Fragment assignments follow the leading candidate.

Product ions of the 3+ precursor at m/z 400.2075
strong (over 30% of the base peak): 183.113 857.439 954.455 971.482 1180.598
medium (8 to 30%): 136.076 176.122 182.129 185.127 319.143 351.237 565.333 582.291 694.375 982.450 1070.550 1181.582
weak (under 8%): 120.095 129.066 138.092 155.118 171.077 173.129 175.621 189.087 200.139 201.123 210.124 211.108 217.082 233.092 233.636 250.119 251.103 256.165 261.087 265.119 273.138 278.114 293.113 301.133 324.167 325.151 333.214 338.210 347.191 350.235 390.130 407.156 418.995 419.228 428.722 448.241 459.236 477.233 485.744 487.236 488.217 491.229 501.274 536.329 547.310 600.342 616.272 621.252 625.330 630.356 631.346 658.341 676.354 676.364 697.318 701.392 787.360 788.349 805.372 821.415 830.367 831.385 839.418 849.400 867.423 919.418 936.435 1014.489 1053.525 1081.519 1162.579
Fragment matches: Imm-Y = 136.076 | y2++ = 176.122 | y1 = 185.127 | a2 = 200.139 | b2-H2O = 210.124 | b2-NH3 = 211.108 | y3++ = 233.636 | NY-CO internal = 250.119 | YE-CO internal = 265.119 | NY internal = 278.114 | YE internal = 293.113 | b3-H2O = 324.167 | b3-NH3 = 325.151 | y2 = 351.237 | NYE internal = 407.156 | b4-H2O = 487.236 | b4-NH3 = 488.217 | y4 = 565.333 | b5-H2O = 616.272 | y5-H2O = 676.364 | y5 = 694.375 | b7-H2O = 830.367 | y6 = 857.439 | y7-NH3 = 954.455 | y7 = 971.482 | b8 = 1014.489 | y8-NH3 = 1053.525 | y8 = 1070.550
Suggested sequence: QVNYEVDR[Label:13C(6)15N(4)]R[Label:13C(6)15N(4)] - high
Mods: a heavy SILAC label on R8 and a heavy SILAC label on R9
Elemental formula: C37[13C]12H79N9[15N]8O17
Error: +0.1 ppm
Backbone bonds with an ion: 8 of 8
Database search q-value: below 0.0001
Taxon: Homo sapiens
Residues the ladder does not order: none

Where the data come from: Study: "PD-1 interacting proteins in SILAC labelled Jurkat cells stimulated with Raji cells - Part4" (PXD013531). Organism(s): Homo sapiens. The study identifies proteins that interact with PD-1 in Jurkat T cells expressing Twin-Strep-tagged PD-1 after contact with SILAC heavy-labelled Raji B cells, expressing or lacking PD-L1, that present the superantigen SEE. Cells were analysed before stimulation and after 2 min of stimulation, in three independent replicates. Sample details: strain: Jurkat T cells with heavy-labelled Raji B cells; material: PD-1-OST affinity-purified complexes from cell lysate; extract: Strep-Tactin affinity purification. The proteins were cleaved with trypsin. The experiment used Orbitrap Fusion Lumos as its mass spectrometer. Fragment peaks have been charge-reduced to 1+ wherever their charge could be determined.